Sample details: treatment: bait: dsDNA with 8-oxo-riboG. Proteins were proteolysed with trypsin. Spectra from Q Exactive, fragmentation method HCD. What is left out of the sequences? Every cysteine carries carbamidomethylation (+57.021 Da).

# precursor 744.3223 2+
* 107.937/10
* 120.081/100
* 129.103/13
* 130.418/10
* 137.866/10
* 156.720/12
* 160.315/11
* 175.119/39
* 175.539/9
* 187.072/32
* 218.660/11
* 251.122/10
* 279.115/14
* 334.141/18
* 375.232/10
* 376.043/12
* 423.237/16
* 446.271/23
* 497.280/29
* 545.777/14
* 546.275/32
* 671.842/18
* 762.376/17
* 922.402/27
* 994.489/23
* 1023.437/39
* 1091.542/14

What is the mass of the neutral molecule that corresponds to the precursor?
1486.630 Da. Working: subtract the proton mass 1.00728 from the m/z, then multiply by 2.

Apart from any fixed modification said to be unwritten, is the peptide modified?
The answer is no.

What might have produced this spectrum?
  GEFMTCSNDATVR - high, 99%

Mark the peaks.
immonium F	120.081
y1	175.119
b2	187.072
FM-28 internal	251.122
FM internal	279.115
b3	334.141
y3	375.232
y4	446.271
y7	762.376
y8	922.402
y9	1023.437